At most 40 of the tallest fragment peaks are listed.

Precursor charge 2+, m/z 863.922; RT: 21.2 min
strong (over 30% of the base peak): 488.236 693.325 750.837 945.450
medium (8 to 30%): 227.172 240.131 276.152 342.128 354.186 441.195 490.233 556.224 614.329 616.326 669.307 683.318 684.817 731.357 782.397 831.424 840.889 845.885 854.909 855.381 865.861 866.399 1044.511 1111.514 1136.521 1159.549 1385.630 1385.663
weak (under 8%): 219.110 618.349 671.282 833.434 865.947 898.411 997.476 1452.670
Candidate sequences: {"LLDPEDVDVDKPDEK": "high, 99%"}
Mods: none
Chemical formula: C74H119N17O30
Theoretical neutral mass: 1725.8309 Da
Explained intensity: 68%
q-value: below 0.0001
Taxon: Mus musculus
Explained peaks:
227.172 b2
276.152 y2
342.128 internal DPE
441.195 internal PEDV
488.236 y4
556.224 internal PEDVD
616.326 y5
683.318 b6
684.817 y12-NH3^2+
693.325 y12^2+
731.357 y6
750.837 y13^2+
782.397 b7
854.909 precursor-H2O^2+
945.450 y8
1044.511 y9
1111.514 b10
1159.549 y10
1385.630 y12

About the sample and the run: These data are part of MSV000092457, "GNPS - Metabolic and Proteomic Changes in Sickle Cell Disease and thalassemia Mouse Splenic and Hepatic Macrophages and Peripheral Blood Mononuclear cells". In terms of species, the sample is from Mus musculus. Sample details: material: spleen macrophages; health: beta-thalassemia; genotype: Hbbth3/+ (heterozygous beta1/beta2 globin deletion). Proteins were digested with trypsin. MS instrument: timsTOF Pro 2.